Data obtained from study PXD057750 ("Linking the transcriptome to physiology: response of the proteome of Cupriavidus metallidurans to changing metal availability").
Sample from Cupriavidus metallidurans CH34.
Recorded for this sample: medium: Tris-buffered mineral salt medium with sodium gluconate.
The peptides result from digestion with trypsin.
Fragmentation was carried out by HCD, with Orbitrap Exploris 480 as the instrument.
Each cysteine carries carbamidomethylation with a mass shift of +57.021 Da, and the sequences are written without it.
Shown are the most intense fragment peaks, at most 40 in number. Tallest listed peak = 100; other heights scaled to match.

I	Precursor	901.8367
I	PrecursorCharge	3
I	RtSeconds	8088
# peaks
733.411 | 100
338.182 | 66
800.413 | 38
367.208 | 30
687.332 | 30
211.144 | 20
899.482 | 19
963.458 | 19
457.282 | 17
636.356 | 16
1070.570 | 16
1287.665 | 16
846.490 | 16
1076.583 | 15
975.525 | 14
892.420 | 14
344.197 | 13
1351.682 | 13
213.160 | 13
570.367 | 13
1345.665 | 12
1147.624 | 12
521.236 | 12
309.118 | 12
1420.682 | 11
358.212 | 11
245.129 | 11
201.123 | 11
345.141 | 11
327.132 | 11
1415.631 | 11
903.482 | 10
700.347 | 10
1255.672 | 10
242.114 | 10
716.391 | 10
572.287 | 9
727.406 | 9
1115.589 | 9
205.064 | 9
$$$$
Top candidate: LPFVLLNGASGIAVGM[Oxidation]ATEIPPHNLR - 0.90
Chemical formula: C122H199N33O34S; Share of listed intensity explained: 48%; From protein: DNA topoisomerase 4 subunit A (parC, Q1LKD0); Species: Cupriavidus metallidurans; Neutral mass: 2702.488 Da
Marked peaks:
205.064 int(GM[Oxidation])
211.144 b2
213.160 int(VL)
245.129 int(PF)
344.197 int(PFV)
358.212 b3
367.208 y6^2
457.282 b4
570.367 b5
636.356 y5
716.391 y6-17
733.411 y6
846.490 y7
975.525 y8
1076.583 y9
1115.589 y22-17^2
1147.624 y10
1351.682 y12